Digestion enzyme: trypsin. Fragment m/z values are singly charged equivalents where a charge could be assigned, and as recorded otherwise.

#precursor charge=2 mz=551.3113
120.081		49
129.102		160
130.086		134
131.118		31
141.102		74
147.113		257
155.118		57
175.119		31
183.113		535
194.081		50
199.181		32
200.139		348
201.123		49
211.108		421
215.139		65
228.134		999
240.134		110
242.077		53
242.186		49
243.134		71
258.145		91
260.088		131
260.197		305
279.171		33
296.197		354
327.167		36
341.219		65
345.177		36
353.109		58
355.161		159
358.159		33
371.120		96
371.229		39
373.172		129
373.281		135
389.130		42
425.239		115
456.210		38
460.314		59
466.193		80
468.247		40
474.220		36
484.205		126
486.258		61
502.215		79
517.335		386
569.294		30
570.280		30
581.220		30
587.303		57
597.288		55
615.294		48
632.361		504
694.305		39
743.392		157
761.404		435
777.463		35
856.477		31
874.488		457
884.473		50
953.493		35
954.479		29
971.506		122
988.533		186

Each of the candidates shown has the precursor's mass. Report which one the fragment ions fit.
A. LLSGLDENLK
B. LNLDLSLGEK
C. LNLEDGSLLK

Answer: C (LNLEDGSLLK).

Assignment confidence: 99%
Identified fragments: 228.134 b2; 183.113 int. SL-H2O; 632.361 y6; 874.488 y8; 761.404 y7; 211.108 b2-NH3; 517.335 y5; 200.139 a2; 260.197 y2; 147.113 y1; 988.533 y9; 129.102 y1-H2O; 743.392 y7-H2O; 373.281 y3; 130.086 y1-NH3; 260.088 int. DGS; 373.172 int. DGSL; 971.506 y9-NH3; 240.134 int. GSL-H2O; 258.145 int. GSL; 243.134 int. LE; 215.139 int. LE-CO; 341.219 b3; 486.258 y9-NH3^2+; 460.314 y4; 242.077 int. DGS-H2O; 201.123 int. SL; 242.186 y2-H2O; 389.130 int. EDGS; 371.229 int. GSLL; 358.159 int. LED; 856.477 y8-H2O